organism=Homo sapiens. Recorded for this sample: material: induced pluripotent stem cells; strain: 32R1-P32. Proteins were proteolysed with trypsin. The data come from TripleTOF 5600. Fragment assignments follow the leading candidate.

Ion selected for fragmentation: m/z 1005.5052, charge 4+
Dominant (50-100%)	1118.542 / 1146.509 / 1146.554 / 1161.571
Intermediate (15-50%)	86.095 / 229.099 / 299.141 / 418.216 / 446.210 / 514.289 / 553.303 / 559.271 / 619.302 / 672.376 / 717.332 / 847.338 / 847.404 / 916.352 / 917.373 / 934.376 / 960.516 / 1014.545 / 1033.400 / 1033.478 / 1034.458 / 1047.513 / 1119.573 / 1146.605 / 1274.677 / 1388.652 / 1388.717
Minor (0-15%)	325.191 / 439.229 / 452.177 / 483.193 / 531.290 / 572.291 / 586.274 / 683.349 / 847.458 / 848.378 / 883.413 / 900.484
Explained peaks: 86.10 = immonium L/I | 572.29 = y10-H2O^2 | 619.30 = y5 | 672.38 = int(PSNFLL) | 847.34 = b7 | 847.40 = y7 | 916.35 = b8-H2O | 934.38 = b8 | 960.52 = y8 | 1047.51 = y9 | 1146.51 = b10 | 1161.57 = y10 | 1274.68 = y11 | 1388.72 = y12
Hits:
#1 RVNSDC[Carbamidomethyl]DSVLPSNFLLGGNIFDPLNLNSLLDEEVSR 90%
Molecular formula: C173H276N48O60S
Precursor mass error: +4.3 ppm
Explained intensity: 39%
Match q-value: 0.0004
Residues the ladder does not order: R1-D7, V9-L10, P11-L24, L30-D31, E32-R36